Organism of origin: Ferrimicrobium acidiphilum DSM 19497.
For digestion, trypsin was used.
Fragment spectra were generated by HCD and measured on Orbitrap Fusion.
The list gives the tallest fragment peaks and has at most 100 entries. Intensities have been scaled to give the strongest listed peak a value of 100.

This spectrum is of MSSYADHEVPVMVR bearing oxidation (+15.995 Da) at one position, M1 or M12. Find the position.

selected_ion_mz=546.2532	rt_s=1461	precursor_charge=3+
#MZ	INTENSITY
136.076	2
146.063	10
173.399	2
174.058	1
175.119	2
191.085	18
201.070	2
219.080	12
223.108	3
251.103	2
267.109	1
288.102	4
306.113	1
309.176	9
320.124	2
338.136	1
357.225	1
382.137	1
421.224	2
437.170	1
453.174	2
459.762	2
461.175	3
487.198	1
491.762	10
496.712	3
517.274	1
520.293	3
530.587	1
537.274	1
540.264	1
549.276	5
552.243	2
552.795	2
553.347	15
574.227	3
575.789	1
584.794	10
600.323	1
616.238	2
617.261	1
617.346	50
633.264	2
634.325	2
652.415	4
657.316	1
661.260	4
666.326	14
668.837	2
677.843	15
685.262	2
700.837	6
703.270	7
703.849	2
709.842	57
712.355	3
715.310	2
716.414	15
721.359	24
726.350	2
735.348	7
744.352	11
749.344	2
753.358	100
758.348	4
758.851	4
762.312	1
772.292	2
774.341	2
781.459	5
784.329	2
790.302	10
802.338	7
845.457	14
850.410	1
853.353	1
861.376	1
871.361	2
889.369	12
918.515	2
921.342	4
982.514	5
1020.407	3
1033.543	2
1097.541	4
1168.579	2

M12 accounts for y5 at 617.346, y12++ at 709.842 and y13++ at 753.358, which M1 cannot do. Localized to M12: MSSYADHEVPVM[Oxidation]VR.

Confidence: 99%
Explained peaks: 175.119 y1, 421.224 y3, 520.293 y4, 617.346 y5, 309.176 y5++, 716.414 y6, 845.457 y7, 982.514 y8, 491.762 y8++, 1097.541 y9, 549.276 y9++, 1168.579 y10, 584.794 y10++, 666.326 y11++, 709.842 y12++, 753.358 y13++, 219.080 b2, 306.113 b3, 921.342 b8, 461.175 b8++, 1020.407 b9, 357.225 y3-CH4SO, 553.347 y5-CH4SO, 600.323 y5-NH3, 652.415 y6-CH4SO, 781.459 y7-CH4SO, 918.515 y8-CH4SO, 459.762 y8-CH4SO++, 1033.543 y9-CH4SO, 517.274 y9-CH4SO++, 552.795 y10-CH4SO++, 575.789 y10-H2O++, 634.325 y11-CH4SO++, 657.316 y11-H2O++, 677.843 y12-CH4SO++, 700.837 y12-H2O++, 721.359 y13-CH4SO++, 744.352 y13-H2O++, 201.070 b2-H2O, 288.102 b3-H2O, 191.085 a2, 223.108 int(SY-CO), 251.103 int(SY), 267.109 int(HE), 320.124 int(SSY-H2O), 338.136 int(SSY), 382.137 int(DHE), 437.170 int(SYAD), 453.174 int(ADHE), 487.198 int(YADH), 136.076 Y immonium